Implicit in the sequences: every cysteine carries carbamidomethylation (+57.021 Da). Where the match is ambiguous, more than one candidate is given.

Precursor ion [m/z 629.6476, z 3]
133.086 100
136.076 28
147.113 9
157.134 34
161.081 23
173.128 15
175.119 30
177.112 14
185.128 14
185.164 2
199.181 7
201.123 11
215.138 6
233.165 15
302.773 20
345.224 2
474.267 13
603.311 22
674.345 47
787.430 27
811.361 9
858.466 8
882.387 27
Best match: SPNPESQAAFALAEELGR (prob. 99%)
Molecular formula: C81H127N23O29
Theoretical neutral mass: 1885.9170 Da
Mass error: +2.1 ppm
Share of listed intensity explained: 38%
Cleavages seen: 9 of 17
Identified fragments: {"y1": 175.119, "y3": 345.224, "y4": 474.267, "y5": 603.311, "y6": 674.345, "y7": 787.430, "b8": 811.361, "y8": 858.466, "b9": 882.387}

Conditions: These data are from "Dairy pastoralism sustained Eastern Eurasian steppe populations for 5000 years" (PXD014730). Experimental condition: organism: Homo sapiens (ancient); material: dental calculus; extract: demineralized, SP3 protein extraction. Proteins were digested with trypsin. The data come from Q Exactive.